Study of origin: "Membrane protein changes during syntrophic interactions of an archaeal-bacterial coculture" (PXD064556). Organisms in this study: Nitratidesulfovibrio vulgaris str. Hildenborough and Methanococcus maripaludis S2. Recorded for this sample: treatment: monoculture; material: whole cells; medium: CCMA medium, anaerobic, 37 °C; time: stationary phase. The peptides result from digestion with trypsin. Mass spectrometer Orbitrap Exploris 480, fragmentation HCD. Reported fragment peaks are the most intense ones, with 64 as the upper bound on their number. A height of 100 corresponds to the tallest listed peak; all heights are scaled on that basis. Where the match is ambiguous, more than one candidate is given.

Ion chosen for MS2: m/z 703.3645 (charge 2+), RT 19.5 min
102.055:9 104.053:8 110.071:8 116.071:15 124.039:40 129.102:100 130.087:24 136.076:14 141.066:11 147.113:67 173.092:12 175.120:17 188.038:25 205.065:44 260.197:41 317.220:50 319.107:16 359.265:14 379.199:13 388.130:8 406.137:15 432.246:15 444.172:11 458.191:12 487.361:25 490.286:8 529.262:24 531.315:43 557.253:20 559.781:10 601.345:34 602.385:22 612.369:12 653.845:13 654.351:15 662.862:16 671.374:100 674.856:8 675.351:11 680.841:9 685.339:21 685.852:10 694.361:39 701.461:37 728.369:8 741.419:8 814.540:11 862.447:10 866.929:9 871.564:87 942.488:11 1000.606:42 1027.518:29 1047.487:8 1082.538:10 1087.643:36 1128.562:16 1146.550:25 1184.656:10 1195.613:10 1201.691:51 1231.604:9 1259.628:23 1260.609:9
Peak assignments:
104.053  immonium M
129.102  y1-H2O
130.087  y1-NH3
147.113  y1
379.199  y3
674.856  y13++
694.361  precursor-H2O++
728.369  b8
1027.518  b11
1128.562  b12
1231.604  a13
1259.628  b13
Rank 1: GSVGVRGDIADTMK - 90%
PTMs: none
Elemental formula: C57H100N18O21S
Calculated monoisotopic mass: 1404.7031 Da
Error: +8.1 ppm
Matched intensity: 23%
Bond coverage: 5 of 13
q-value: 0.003